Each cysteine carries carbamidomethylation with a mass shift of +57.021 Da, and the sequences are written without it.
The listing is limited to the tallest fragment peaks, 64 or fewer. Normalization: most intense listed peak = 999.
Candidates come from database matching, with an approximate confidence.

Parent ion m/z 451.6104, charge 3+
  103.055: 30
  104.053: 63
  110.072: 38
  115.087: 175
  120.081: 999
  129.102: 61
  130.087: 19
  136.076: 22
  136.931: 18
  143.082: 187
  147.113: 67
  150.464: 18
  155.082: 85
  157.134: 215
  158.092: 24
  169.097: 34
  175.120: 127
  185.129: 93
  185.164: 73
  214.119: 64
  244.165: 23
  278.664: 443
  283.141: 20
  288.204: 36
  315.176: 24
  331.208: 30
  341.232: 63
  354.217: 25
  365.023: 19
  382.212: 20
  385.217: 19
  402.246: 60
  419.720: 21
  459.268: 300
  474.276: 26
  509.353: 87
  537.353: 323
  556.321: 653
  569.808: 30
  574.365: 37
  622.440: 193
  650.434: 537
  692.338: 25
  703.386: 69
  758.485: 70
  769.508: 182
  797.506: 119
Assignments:
y1+ 175.120
y3+ 331.208
y4+ 402.246
y5+ 459.268
y6+ 556.321
y6++ 278.664
y7+ 703.386
b3+ 341.232
b5+ 537.353
b6+ 650.434
b7+ 797.506
y1-NH3+ 158.092
y4-NH3+ 385.217
a5+ 509.353
a6+ 622.440
a7+ 769.508
internal PG 155.082
internal LA-CO 157.134
internal AP 169.097
internal LA 185.129
internal PGAG 283.141
internal PGAGV 382.212
F immonium 120.081
First choice: RLAPVLFPGAGVR
Match probability: 99%
Modifications: none
Monoisotopic mass: 1351.8088 Da
Precursor mass error: +0.4 ppm
Backbone bonds with an ion: 8 of 12
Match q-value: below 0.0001
Source protein: Squalene/phytoene synthase (Pden_4061, A1B9D3)
Position in protein: 221-233
Observed mass: 1351.809 Da
Stretches of unproven order: R1-A3, P4-V5, G11-V12

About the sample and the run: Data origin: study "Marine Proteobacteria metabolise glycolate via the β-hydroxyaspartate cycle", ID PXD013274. In terms of species, the sample is from Paracoccus denitrificans PD1222. Recorded for this sample: strain: PD1222; material: cells; time: mid-exponential phase; extract: SDS lysate, tryptic peptides (SP3). Digested with trypsin. Acquisition instrument: Q Exactive.